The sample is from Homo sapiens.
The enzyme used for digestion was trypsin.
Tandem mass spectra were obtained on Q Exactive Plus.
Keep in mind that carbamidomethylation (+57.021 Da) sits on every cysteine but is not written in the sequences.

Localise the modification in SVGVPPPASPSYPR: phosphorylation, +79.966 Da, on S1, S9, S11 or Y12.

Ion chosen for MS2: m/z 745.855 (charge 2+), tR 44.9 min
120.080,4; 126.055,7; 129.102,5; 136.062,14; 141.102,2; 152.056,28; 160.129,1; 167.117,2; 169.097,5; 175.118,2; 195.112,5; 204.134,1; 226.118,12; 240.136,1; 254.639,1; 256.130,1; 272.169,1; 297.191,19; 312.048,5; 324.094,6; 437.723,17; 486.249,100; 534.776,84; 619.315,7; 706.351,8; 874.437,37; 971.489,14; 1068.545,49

Agreement with y9^2+ at 486.249, y10^2+ at 534.776 and y10 at 1068.545 is found for S1 but not for S9. The modification must be on S1, not on S11, to fit y9^2+ at 486.249, y10^2+ at 534.776 and y10 at 1068.545. With the modification on S1 there is a fit to y9^2+ at 486.249, y10^2+ at 534.776 and y10 at 1068.545; with it on Y12 there is not. The modification is located at S1, i.e. S[Phospho]VGVPPPASPSYPR.

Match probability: 99%
Peak labels: 167.12 -> int(PP-CO); 169.10 -> b2-H3PO4; 175.12 -> y1; 195.11 -> int(PP); 226.12 -> b3-H3PO4; 256.13 -> int(PAS); 272.17 -> y2; 324.09 -> b3; 437.72 -> y8^2+; 486.25 -> y9^2+; 534.78 -> y10^2+; 619.32 -> y5; 706.35 -> y6; 874.44 -> y8; 971.49 -> y9; 1068.55 -> y10